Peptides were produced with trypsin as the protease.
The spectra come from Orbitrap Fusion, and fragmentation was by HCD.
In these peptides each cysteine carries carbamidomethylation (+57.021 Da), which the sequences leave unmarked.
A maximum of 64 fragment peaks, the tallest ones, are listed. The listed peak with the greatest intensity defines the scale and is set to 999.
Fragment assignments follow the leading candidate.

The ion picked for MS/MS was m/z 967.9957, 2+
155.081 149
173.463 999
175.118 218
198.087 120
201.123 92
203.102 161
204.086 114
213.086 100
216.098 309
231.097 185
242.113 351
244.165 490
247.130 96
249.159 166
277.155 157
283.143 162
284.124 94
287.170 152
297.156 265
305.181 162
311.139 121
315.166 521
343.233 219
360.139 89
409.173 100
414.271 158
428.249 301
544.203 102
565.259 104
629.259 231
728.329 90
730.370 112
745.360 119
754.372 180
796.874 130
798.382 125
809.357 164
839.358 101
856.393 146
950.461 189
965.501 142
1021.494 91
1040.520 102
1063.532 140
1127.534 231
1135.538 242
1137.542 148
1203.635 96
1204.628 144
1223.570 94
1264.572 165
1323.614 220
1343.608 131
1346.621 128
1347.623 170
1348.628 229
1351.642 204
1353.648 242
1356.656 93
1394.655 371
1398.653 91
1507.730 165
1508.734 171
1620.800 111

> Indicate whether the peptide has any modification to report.
No, there is none to report.

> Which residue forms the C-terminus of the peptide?
Lysine [K].

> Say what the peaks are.
- y3, 343.233
- y4, 414.271
- y7, 730.370
- y9, 950.461
- y10, 1021.494
- y11, 1135.538
- y13, 1323.614
- y14, 1394.655
- y15, 1507.730
- y15++, 754.372
- b2, 216.098
- b3, 315.166
- b4, 428.249
- y15-H2O++, 745.360
- b2-H2O, 198.087
- b3-H2O, 297.156
- a3, 287.170
- internal-DAP, 284.124
- y15 iso1, 1508.734

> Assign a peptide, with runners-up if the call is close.
1) NTVIIATSNAGYSNDAPVK (confident)

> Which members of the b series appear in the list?
b2, b3 and b4.